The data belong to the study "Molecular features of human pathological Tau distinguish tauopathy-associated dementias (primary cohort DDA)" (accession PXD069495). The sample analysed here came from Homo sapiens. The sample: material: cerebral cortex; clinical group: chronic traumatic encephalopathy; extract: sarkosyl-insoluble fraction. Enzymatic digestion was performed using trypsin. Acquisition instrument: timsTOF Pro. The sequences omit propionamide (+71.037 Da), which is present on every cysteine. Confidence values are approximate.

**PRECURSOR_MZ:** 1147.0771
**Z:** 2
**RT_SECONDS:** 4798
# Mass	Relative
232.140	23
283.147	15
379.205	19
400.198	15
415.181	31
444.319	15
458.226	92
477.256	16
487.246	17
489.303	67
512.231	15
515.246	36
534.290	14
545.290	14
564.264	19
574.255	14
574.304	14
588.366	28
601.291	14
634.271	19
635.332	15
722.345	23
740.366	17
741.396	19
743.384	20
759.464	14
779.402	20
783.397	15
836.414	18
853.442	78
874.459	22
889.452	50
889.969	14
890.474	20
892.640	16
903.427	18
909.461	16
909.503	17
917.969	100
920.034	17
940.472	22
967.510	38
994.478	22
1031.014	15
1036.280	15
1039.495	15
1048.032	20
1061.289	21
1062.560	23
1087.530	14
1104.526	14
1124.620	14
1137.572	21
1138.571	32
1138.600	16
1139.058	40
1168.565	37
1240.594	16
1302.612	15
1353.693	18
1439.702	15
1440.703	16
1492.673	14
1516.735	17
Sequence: ATDAVGPQLSLANCYEVLSAAK picked at isotope +1
Confidence in the match: unlikely
Could also be: ATDAVGPQLSLAN[Deamidated]CYEVLSAAK [unlikely]
Matched peaks (best match): 458.226 = b5+, 489.303 = y5+, 515.246 = b6+, 588.366 = y6+, 722.345 = b8-H2O+, 740.366 = b8+, 836.414 = b9-NH3+, 853.442 = b9+, 889.452 = y16++, 909.461 = y17-NH3++, 917.969 = y17++, 940.472 = b10+, 967.510 = y18++, 1137.572 = precursor-H2O++, 1168.565 = y10+, 1439.702 = y13+, 1440.703 = y13+ M+1